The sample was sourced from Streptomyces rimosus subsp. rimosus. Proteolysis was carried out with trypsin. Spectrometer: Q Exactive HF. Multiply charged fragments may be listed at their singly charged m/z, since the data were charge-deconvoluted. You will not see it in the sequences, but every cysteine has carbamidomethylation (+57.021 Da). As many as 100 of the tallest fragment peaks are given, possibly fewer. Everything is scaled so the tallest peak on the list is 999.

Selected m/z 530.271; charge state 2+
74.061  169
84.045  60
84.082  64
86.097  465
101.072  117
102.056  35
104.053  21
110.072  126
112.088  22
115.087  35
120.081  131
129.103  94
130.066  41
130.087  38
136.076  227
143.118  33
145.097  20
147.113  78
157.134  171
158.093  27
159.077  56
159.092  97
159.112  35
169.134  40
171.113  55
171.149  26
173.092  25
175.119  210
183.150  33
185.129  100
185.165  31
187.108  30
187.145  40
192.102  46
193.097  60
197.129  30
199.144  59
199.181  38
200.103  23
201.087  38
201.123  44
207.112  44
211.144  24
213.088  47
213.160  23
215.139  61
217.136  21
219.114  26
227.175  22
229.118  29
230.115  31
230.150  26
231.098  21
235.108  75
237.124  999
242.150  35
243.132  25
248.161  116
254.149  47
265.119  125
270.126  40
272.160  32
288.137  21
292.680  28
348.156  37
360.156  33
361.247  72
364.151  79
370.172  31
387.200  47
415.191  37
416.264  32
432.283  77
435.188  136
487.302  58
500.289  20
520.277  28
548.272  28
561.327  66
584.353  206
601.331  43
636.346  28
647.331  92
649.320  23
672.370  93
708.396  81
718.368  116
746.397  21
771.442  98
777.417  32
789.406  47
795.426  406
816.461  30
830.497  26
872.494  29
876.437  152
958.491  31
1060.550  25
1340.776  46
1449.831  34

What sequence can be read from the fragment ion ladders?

The uncharged mass of the precursor at m/z 530.271 (2+) is 1058.527 Da.

Starting from water plus a proton (19.018), the y series reads from the C-terminus:
y1 147.113: +128.095 = K
y2 248.161: +101.048 = T
y3 361.247: +113.086 = L/I
y4 432.283: +71.036 = A
y5 561.327: +129.044 = E
y6 708.396: +147.069 = F
y7 795.426: +87.030 = S
y8 958.491: +163.065 = Y
Step from the last y ion to MH+: 101.04 = T

This spectrum was matched to TYSFEALTK, which has a computed mass of 1058.528 Da. The masses do not tell L from I, so that choice is not read from the ladders.

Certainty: 99%
Identified fragments: 74.061 = a1, 84.045 = imm E-H2O, 84.082 = imm K-NH3, 86.097 = imm L/I, 102.056 = imm E, 120.081 = imm F, 129.103 = y1-H2O, 130.087 = y1-NH3, 136.076 = imm Y, 147.113 = y1, 157.134 = internal AL-CO, 173.092 = internal EA-CO, 185.129 = internal AL, 187.145 = internal LT-CO, 197.129 = internal LT-H2O, 201.087 = internal EA, 207.112 = internal SF-CO, 215.139 = internal LT, 230.150 = y2-H2O, 235.108 = internal SF, 237.124 = a2, 248.161 = y2, 265.119 = b2, 272.160 = y5-H2O^2+, 348.156 = internal FEA, 361.247 = y3, 364.151 = internal SFE, 432.283 = y4, 435.188 = internal SFEA, 561.327 = y5, 708.396 = y6, 777.417 = y7-H2O, 795.426 = y7, 958.491 = y8